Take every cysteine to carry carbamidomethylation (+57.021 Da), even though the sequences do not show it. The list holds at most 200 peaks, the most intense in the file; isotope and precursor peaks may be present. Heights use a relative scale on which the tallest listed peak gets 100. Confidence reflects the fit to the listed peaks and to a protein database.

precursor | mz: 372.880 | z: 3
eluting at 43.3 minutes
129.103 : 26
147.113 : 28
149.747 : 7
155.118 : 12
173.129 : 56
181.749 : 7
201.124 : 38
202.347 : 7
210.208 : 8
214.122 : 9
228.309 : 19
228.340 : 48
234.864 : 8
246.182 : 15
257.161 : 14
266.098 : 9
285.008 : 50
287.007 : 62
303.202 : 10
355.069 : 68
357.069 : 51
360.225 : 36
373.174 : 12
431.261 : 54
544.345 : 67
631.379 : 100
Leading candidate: VSEGLSLAGGVK (99%)
Calculated monoisotopic mass: 1115.6186 Da
Backbone bonds with an ion: 7 of 11
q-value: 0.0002
Protein: PilA1 (pilA1, D4P8A2)
Measured neutral mass: 1115.618 Da
Labelled peaks: y1-H2O at 129.103, y1 at 147.113, y2 at 246.182, y3 at 303.202, y4 at 360.225, y5 at 431.261, y6 at 544.345, y7 at 631.379

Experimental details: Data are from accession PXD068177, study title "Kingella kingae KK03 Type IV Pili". Derived from Kingella kingae PYKK081. The sample: strain: KK03; genotype: wild type; material: purified type IV pili; medium: chocolate agar. The sample was digested using trypsin. Tandem mass spectra were obtained on Orbitrap Exploris 480.